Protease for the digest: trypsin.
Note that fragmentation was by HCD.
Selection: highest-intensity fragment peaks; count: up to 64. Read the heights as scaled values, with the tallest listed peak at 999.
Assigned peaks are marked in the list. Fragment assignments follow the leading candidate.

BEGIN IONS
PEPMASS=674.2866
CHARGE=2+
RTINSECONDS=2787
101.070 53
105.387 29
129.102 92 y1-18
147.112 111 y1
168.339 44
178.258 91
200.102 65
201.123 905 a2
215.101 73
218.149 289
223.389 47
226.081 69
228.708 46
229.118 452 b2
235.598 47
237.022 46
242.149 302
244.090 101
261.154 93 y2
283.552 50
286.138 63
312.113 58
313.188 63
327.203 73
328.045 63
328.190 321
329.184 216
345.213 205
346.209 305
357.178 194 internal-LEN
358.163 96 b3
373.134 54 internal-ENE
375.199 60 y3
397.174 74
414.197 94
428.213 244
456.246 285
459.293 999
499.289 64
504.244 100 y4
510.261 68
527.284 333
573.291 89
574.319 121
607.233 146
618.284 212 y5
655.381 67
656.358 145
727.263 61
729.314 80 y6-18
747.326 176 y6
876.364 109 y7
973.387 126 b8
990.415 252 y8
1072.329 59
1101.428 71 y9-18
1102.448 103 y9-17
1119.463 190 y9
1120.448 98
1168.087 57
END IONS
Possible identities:
1) DLENEENENNK [0.99]
Elemental formula: C52H82N16O26; Calculated mass: 1346.5586 Da; Error: +0.0 ppm; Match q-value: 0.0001; Neutral mass: 1346.559 Da; Residues whose order the peaks leave open: D1-L2